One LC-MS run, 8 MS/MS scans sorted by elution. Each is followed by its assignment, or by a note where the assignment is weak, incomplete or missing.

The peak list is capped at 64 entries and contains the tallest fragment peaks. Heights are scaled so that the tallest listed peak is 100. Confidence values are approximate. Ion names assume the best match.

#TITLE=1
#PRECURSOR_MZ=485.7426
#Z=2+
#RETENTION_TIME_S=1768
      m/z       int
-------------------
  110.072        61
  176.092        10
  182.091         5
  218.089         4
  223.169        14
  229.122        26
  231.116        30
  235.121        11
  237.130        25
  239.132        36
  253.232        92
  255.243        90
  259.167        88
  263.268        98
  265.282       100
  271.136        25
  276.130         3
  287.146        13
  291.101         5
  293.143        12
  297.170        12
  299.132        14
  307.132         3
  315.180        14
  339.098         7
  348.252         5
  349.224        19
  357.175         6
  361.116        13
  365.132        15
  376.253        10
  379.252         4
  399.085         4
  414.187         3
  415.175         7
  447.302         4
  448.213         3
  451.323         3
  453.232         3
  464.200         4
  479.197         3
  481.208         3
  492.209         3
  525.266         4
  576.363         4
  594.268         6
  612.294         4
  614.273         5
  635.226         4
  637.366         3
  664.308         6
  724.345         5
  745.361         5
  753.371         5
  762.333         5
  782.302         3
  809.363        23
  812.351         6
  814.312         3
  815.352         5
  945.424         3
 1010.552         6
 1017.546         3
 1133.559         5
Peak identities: none
ID: no reliable match

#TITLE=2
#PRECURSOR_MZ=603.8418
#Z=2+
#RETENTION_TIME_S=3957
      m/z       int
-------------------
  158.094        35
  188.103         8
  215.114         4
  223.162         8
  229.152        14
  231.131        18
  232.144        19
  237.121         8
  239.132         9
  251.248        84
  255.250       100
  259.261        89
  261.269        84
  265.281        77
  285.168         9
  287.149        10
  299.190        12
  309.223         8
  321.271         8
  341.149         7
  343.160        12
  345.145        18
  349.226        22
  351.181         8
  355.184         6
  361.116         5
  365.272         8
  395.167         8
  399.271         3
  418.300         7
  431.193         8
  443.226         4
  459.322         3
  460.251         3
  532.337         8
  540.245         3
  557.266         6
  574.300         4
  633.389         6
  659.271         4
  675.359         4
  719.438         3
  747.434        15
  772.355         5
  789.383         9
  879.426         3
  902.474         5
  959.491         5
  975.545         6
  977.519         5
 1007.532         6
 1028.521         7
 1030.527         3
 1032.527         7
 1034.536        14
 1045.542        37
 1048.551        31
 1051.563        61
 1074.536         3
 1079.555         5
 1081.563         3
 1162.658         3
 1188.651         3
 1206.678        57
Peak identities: none
ID: no confident match

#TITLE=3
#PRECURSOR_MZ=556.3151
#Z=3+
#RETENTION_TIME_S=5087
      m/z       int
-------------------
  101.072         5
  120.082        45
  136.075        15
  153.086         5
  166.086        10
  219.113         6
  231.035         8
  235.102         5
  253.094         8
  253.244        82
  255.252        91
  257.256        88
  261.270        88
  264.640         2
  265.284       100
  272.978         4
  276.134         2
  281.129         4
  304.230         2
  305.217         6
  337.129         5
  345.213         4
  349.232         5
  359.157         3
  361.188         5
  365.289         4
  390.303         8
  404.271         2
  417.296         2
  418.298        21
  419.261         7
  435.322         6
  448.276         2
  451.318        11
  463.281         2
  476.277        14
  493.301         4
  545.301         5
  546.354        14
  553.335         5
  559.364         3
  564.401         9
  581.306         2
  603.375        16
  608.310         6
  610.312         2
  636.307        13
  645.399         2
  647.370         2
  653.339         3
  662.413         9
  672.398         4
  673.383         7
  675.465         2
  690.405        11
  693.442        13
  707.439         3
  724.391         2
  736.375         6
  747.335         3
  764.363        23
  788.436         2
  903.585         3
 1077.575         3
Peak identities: 451.318 = y1 +K[TMTpro]; 418.298 = b1 +[TMTpro]-L; 546.354 = b2 +Q; 603.375 = b3 +G; 690.405 = b4 +S; 672.398 = b4-H2O; 673.383 = b4-NH3; 390.303 = a1; 662.413 = a4
ID: [TMTpro]-LQGSPGEGWK[TMTpro] 55%

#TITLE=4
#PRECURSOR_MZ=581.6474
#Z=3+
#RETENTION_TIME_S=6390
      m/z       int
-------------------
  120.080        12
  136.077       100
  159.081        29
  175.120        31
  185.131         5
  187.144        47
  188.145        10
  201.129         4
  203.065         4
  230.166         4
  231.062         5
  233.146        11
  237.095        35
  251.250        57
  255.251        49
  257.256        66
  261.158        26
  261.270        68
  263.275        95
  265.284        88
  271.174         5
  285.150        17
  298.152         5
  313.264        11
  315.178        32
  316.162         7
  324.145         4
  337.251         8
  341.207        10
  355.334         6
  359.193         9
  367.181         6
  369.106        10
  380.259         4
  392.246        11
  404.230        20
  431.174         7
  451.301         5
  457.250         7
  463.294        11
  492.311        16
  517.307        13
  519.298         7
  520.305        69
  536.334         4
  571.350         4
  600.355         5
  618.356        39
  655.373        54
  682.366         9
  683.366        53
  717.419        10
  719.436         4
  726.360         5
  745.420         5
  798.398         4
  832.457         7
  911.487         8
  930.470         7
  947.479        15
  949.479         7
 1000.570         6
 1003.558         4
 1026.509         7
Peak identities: none
ID: no reliable match

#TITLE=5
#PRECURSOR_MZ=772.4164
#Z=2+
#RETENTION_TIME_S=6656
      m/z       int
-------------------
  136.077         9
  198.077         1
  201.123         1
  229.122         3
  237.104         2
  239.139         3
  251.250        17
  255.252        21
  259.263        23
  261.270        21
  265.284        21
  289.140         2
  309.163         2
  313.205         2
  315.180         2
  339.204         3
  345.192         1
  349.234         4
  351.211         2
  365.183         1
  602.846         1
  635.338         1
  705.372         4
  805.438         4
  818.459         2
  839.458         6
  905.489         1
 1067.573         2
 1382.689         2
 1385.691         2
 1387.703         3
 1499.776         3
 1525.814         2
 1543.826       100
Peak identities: 839.458 = y7; 1067.573 = y9 +LD; 705.372 = b4; 818.459 = b5 +I; 905.489 = b6 +S; 345.192 = y3-H2O; 1543.826 = prec; 136.077 = Imm-Y
ID: [TMTpro]-GDLDISYITSR 80%

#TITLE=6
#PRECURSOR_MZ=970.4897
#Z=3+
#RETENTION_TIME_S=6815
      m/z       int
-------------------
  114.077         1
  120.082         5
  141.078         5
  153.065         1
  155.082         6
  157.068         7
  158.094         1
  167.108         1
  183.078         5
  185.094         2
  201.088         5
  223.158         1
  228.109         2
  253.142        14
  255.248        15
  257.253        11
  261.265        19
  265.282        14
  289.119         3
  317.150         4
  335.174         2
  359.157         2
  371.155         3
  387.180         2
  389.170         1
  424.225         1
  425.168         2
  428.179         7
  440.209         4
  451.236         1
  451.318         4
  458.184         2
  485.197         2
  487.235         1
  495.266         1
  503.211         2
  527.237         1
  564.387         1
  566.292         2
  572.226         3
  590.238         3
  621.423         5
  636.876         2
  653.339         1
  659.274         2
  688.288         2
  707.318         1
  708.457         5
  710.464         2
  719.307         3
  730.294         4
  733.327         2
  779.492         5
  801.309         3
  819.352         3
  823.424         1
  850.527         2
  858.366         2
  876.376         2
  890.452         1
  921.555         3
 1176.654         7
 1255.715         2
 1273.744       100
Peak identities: 451.318 = y1 +K[TMTpro]; 621.423 = y3 +GI; 708.457 = y4 +S; 779.492 = y5 +A; 850.527 = y6 +A; 921.555 = y7 +A; 1273.744 = y11; 201.088 = b2 +[Acetyl]-AS; 359.157 = b4 +AS; 503.211 = b6 +SG; 590.238 = b7 +S; 819.352 = b10 +SAA; 876.376 = b11 +G; 1255.715 = y11-H2O; 183.078 = b2-H2O; 428.179 = b5-H2O; 485.197 = b6-H2O; 572.226 = b7-H2O; 659.274 = b8-H2O; 730.294 = b9-H2O; 858.366 = b11-H2O; 155.082 = internal PG; 185.094 = internal SP; 371.155 = internal SPDA; 120.082 = Imm-F
ID: [Acetyl]-ASASSGSSAAGFSSPDAGVPPGTAAASGIK[TMTpro] 90%
Theoretical neutral mass: 2908.4375 Da; From protein: 26S proteasome non-ATPase regulatory subunit 4 (H671_1g1430, A0A2Z6LPQ5); Residues: 2-31; Stretches of unproven order: A1-S2, A3-S4, S5-G6, S8-A10, F12-V19, P20-T23, G28-I29

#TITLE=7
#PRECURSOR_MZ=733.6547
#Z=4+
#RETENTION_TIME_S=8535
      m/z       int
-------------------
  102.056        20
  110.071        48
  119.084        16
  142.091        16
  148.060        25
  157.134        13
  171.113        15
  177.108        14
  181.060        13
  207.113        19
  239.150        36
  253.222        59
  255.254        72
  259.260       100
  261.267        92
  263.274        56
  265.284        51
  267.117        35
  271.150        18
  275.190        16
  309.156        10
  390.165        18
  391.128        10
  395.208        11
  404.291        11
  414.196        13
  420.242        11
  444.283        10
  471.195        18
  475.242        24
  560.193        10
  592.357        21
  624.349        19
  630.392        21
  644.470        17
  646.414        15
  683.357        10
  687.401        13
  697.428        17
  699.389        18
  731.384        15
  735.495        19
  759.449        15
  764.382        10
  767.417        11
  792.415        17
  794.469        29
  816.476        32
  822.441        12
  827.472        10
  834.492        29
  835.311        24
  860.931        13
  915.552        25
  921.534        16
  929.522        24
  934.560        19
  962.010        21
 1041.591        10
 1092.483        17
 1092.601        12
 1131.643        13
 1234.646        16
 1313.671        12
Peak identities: none
ID: no peptide assigned

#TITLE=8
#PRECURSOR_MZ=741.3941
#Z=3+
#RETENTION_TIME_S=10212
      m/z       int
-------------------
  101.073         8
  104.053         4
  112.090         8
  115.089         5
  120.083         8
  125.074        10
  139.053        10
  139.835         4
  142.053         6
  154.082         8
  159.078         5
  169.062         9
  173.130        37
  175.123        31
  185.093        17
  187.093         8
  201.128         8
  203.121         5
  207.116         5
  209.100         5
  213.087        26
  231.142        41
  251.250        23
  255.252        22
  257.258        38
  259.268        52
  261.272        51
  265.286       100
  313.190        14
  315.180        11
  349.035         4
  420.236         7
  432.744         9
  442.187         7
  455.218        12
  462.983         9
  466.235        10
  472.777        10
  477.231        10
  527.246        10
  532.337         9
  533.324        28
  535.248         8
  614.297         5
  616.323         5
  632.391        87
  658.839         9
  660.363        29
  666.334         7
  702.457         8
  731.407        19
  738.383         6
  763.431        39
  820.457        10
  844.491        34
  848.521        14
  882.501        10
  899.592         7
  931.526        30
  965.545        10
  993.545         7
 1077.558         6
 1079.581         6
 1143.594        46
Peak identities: none
ID: no peptide assigned

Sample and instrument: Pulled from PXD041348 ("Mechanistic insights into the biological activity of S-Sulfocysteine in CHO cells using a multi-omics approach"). The sample was sourced from Cricetulus griseus. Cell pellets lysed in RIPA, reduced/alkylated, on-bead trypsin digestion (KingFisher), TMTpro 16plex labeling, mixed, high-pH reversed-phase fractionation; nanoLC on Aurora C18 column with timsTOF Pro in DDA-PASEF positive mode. Peptides were produced with trypsin as the protease. MS used: timsTOF Pro.